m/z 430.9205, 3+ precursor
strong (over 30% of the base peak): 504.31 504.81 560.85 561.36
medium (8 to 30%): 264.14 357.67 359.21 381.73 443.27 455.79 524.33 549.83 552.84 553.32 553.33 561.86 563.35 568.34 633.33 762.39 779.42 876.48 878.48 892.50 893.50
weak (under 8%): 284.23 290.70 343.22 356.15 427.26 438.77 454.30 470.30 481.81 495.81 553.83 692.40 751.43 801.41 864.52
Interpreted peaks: y3 at 343.22; y5 at 568.34; y8^2 at 455.79; y9^2 at 504.31; y10^2 at 560.85; b3 at 284.23; y8-18 at 892.50; y8-18 isotope at 893.50
First choice: GLLPRGEKPNPL
Probability correct: 90%
Competing matches: n/a
Explained intensity: 40%
Bond coverage: 5 of 11
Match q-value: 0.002
Organism: Homo sapiens

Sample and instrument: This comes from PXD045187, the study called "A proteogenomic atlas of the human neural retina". The sample under study is from Homo sapiens. Sample conditions: material: neural retina; clinical group: healthy (no visual impairment). Proteolysis: chymotrypsin. Acquisition instrument: timsTOF Pro 2. Fragments were measured at unit resolution, so match them within 0.5 m/z.